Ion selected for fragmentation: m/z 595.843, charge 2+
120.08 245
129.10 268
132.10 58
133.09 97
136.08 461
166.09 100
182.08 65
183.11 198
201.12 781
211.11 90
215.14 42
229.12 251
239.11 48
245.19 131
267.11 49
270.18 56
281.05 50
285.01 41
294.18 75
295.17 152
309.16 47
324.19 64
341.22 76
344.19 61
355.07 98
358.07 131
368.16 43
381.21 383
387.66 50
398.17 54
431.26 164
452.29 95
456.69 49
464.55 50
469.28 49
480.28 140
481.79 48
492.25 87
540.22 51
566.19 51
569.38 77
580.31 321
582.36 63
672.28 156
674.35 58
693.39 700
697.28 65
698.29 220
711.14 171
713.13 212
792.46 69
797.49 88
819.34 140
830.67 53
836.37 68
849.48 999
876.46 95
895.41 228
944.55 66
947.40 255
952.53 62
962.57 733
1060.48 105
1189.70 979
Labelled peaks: 166.09 y1, 294.18 y2, 381.21 y3, 580.31 y5, 693.39 y6, 792.46 y7, 849.48 y8, 962.57 y9, 481.79 y9^2, 229.12 b2, 492.25 y4-17, 944.55 y9-18, 211.11 b2-18, 324.19 b3-18, 480.28 b5-18, 201.12 a2, 270.18 internal-VIG, 341.22 internal-GVLA, 344.19 internal-QSK, 120.08 imm. F
Candidate peptides:
  EVIGVLAQSKF (confidence 99%)
Calculated monoisotopic mass: 1189.6707 Da | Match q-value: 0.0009 | Taxon: Homo sapiens | Observed mass: 1189.671 Da | Order taken from the database: E1-V2, A7-Q8
Probably co-isolated: EHYQNFQLL (2+), giving 132.10 y1, 245.19 y2, 267.11 b2, 672.28 b5, 819.34 b6, 947.40 b7, 1060.48 b8

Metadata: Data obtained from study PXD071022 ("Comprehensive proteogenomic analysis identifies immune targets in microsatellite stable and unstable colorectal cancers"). Species: Homo sapiens. Protease digestion: not performed. Measurements were performed with Orbitrap Ascend as the instrument.